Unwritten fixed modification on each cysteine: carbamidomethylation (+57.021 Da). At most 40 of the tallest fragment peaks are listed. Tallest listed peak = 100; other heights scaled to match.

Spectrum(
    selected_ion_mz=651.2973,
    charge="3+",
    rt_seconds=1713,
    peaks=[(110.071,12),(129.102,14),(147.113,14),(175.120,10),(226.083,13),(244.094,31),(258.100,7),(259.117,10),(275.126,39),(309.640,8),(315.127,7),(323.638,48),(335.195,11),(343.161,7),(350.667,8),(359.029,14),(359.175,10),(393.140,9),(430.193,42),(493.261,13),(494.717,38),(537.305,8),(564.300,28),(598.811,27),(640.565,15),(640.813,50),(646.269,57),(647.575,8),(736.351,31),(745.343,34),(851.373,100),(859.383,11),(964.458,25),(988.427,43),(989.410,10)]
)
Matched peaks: {"110.07": "imm(H)", "129.10": "y1-H2O", "147.11": "y1", "226.08": "int NE-H2O", "244.09": "int NE", "259.12": "b4(2+)", "275.13": "b2", "315.13": "b5-NH3(2+)", "323.64": "b5(2+)", "335.20": "y3", "343.16": "int NEV", "430.19": "b7(2+)", "493.26": "y5", "494.72": "b8(2+)", "564.30": "y6", "646.27": "b5", "736.35": "y8", "745.34": "b6", "851.37": "y9", "859.38": "b7", "964.46": "y10", "988.43": "b8"}
Best match: HHQNEVNEIDGDASASTK, high
PTMs: none
Calculated monoisotopic mass: 1950.8668 Da
Precursor error: +1.7 ppm
Matched intensity: 77%
Bonds covered: 12 of 17
From protein: SAP domain-containing protein (LOC101245055, A0A3Q7G7U1)
Organism: Solanum lycopersicum
Observed mass: 1950.870 Da
Order not fixed by the main ion series: Q3-N4, G11-D12, S14-A15, S16-T17

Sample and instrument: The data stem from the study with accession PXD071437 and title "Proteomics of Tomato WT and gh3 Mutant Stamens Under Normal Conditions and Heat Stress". Organism(s): Solanum lycopersicum. Sample details: strain: Micro-Tom; material: stamens from 10 mm floral buds. Proteolysis: trypsin. Analysis was carried out on Q Exactive.